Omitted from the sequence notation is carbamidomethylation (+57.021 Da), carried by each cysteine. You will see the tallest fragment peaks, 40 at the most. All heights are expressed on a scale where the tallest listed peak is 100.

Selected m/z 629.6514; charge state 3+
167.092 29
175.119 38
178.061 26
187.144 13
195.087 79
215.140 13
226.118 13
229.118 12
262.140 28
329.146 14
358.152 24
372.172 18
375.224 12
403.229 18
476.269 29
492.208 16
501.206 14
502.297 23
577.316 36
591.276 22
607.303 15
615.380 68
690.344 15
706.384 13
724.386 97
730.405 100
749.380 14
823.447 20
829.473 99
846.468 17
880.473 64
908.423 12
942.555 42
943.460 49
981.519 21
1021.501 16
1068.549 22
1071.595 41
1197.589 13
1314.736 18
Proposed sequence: AGAEYVVESTGVFTTIDK, near certain
Formula: C84H131N19O30; Monoisotopic mass: 1885.9309 Da; Bonds covered: 13 of 17; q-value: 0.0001; Source protein: Glyceraldehyde-3-phosphate dehydrogenase (g.26756, A0A1B6H4I5); Protein positions: 72-89; Observed mass: 1885.932 Da
Matched peaks: {"y2": 262.14, "b4": 329.15, "y3": 375.22, "y7-18^2": 403.23, "y4": 476.27, "b5": 492.21, "y5": 577.32, "b6": 591.28, "b7": 690.34, "y6-18": 706.38, "y6": 724.39, "y7": 823.45, "y8": 880.47, "y9": 981.52, "y10": 1068.55, "y11": 1197.59}

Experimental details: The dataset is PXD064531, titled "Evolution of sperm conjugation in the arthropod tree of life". Conditions of this sample: organism: Cuerna striata; material: spermatostyles (pooled from several males); extract: SDS-PAGE gel slice, in-gel tryptic digest; fraction: gel slice 3. The proteins were cleaved with trypsin. Mass spectrometer: Orbitrap Fusion Lumos.